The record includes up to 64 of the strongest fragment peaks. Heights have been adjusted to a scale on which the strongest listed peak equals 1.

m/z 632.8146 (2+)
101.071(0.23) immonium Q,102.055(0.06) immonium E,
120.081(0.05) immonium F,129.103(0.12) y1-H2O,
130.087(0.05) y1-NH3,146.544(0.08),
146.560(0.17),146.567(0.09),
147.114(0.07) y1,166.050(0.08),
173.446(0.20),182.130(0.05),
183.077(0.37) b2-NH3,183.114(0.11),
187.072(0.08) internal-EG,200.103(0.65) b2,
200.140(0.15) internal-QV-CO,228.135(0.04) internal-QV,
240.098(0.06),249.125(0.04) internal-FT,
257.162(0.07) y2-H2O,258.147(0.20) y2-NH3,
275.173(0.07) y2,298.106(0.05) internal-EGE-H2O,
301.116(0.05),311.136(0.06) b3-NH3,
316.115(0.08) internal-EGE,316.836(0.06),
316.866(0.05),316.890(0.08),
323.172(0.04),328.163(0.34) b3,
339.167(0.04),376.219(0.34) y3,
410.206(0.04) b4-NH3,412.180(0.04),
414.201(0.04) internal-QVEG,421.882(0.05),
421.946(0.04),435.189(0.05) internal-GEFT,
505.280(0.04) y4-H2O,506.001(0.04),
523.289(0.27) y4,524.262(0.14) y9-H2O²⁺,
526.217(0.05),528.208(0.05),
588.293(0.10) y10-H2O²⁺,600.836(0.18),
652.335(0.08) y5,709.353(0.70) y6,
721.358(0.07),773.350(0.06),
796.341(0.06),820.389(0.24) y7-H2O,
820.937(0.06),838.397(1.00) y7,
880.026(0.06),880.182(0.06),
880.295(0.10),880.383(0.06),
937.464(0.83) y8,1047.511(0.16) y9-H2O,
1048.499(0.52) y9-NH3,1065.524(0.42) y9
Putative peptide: AQQVEGEFTQK [0.99]
Modified residues: none
Molecular formula: C54H85N15O20
Monoisotopic mass: 1263.6095 Da
Mass error: +4.0 ppm
Intensity explained: 78%
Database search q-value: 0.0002
Neutral mass: 1263.615 Da

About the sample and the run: The specimen is from Homo sapiens. The samples were not digested with a protease. Run on Orbitrap Fusion.